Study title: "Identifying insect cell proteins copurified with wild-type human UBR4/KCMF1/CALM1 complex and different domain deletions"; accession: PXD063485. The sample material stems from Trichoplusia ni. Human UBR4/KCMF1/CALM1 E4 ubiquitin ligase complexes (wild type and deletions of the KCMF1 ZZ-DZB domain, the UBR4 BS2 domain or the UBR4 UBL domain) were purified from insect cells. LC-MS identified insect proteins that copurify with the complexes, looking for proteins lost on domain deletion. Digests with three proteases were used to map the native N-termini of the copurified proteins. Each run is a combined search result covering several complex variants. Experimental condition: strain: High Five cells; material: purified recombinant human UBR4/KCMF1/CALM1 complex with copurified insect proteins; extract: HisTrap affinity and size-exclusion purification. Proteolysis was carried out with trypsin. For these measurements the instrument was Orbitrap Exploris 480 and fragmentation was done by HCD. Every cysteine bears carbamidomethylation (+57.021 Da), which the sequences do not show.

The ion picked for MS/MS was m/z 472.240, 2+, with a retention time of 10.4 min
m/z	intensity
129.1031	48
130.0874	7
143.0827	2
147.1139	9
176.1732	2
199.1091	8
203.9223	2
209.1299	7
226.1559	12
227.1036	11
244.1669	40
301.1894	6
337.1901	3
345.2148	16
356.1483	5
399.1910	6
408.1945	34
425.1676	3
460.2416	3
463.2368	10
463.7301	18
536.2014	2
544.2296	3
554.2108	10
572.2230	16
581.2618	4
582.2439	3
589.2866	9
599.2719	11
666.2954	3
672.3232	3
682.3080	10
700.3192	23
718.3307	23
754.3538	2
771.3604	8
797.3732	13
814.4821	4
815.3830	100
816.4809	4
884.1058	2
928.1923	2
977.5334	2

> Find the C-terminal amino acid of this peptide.
The residue is lysine (K).

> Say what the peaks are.
815.3830 [y7] | 129.1031 [y1-H2O] | 244.1669 [y2] | 408.1945 [y7++] | 700.3192 [b6] | 718.3307 [y6] | 463.7301 [precursor-NH3++] | 572.2230 [int(PEEDT)] | 345.2148 [y3] | 797.3732 [b7] | 226.1559 [b2] | 227.1036 [int(PE)] | 599.2719 [b5] | 463.2368 [precursor-H2O++] | 682.3080 [b6-H2O] | 589.2866 [y5] | 147.1139 [y1] | 199.1091 [int(TP)] | 209.1299 [b2-NH3] | 130.0874 [y1-NH3] | 399.1910 [b7++] | 356.1483 [int(PEE)] | 581.2618 [b5-H2O] | 460.2416 [y4] | 582.2439 [b5-NH3] | 672.3232 [a6] | 337.1901 [b3-H2O]

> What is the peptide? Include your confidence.
KPEEDTPK [secure]

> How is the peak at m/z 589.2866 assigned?
m/z 589.2866 represents y5, namely the last 5 residues (EDTPK), charge 1+.